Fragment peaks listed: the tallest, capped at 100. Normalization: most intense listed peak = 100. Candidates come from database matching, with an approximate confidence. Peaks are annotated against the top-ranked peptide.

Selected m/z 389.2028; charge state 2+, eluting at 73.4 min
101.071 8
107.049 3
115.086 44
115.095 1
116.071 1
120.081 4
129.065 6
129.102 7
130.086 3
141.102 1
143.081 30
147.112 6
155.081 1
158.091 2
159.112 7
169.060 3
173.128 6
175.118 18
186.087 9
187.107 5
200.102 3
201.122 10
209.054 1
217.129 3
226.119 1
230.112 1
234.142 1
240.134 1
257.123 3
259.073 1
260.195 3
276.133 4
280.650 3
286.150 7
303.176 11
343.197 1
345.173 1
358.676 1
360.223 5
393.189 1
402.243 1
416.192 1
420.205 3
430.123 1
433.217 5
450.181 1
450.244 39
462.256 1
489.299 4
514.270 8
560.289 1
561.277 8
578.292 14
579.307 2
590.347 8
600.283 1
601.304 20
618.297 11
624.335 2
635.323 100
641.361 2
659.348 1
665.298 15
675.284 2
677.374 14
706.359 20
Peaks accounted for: 101.071 imm Q | 115.086 a2 | 120.081 imm F | 129.065 internal-AG | 143.081 b2 | 158.091 y1-NH3 | 175.118 y1 | 186.087 internal-GQ | 200.102 b3 | 257.123 internal-AGQ | 276.133 internal-QF | 286.150 y2-NH3 | 303.176 y2 | 345.173 y6-NH3^2+ | 433.217 y3-NH3 | 450.244 y3 | 560.289 y4-H2O | 561.277 y4-NH3 | 618.297 y5-NH3 | 635.323 y5 | 706.359 y6
Best match: AAGQFQR 0.99
Monoisotopic mass: 776.3929 Da
Error: -2.4 ppm
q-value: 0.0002
Protein's organism: Vibrio cholerae
Precursor neutral mass: 776.391 Da
Order taken from the database: none

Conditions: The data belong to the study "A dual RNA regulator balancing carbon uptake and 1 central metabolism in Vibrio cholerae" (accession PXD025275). Derived from Vibrio cholerae O1 biovar El Tor str. N16961. Recorded for this sample: material: cell lysate immunoprecipitate; genotype: wild type with SPA-tagged vcdP over-expression plasmid; treatment: anti-FLAG pull-down; medium: LB; time: mid-log phase. Proteins were subjected to digestion with trypsin. Spectra from Q Exactive Plus, fragmentation method HCD.